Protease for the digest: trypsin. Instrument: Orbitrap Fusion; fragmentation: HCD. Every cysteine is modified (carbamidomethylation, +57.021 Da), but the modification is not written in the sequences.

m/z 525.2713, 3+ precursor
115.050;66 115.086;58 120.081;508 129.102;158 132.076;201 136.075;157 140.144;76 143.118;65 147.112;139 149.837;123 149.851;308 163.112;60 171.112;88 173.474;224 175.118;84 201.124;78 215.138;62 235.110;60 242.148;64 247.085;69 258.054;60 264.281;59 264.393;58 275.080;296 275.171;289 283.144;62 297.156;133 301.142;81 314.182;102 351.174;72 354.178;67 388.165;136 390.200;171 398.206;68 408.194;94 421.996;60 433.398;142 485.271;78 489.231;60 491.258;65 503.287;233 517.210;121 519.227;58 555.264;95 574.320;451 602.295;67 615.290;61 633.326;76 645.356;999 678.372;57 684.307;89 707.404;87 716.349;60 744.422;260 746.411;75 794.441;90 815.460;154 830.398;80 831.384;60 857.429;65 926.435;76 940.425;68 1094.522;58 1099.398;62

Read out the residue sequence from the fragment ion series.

Neutral mass 1572.792 Da (precursor m/z 525.2713, 3+).

Stepping through the y ions from the C-terminus, beginning from water plus a proton (19.018):
y1 147.112: +128.094 = K
y(n) 275.171: +128.059 = a gap, perhaps Q, or A + G
y(n) 390.200: +115.029 = D
y(n) 503.287: +113.087 = L/I
y(n) 574.320: +71.033 = A
y(n) 645.356: +71.036 = A
y(n) 744.422: +99.066 = V
y(n) 815.460: +71.038 = A
Beyond the last y ion, up to the whole peptide (MH+): 758.34 = an unassigned stretch

b-ion ladder, read starting at the N-terminus, from a single proton (1.007):
b2 275.080: +274.073 = a gap, perhaps C(+57.02) + N
b3 388.165: +113.085 = L/I
b4 517.210: +129.045 = E

b 517.210 plus y 815.460 differs from the neutral mass plus two protons by 242.14 = a gap, perhaps E + L/I, or K + N

Combined: [274.073 Da]LE[242.14 Da]AVAALD[128.059 Da]K. These steps give only the mass of each gap. L = Leu or Ile.

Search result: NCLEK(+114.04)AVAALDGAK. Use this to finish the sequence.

Gap 274.073 -> NC(+57.02) (274.074)
Gap 242.14 -> K(+114.04) (242.138)
Gap 128.059 -> GA (128.059)
Whole peptide: calculated 1572.793 Da, measured 1572.792.

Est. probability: 0.99
What each peak is: 645.356 -> y7 | 574.320 -> y6 | 275.080 -> b2 | 275.171 -> y3 | 744.422 -> y8 | 503.287 -> y5 | 390.200 -> y4 | 129.102 -> y1-H2O | 815.460 -> y9 | 147.112 -> y1 | 388.165 -> b3 | 517.210 -> b4 | 314.182 -> y7-H2O^2 | 171.112 -> internal AV | 485.271 -> y5-H2O | 201.124 -> y2-NH3 | 247.085 -> a2 | 143.118 -> internal AV-CO | 242.148 -> internal AVA | 258.054 -> b2-NH3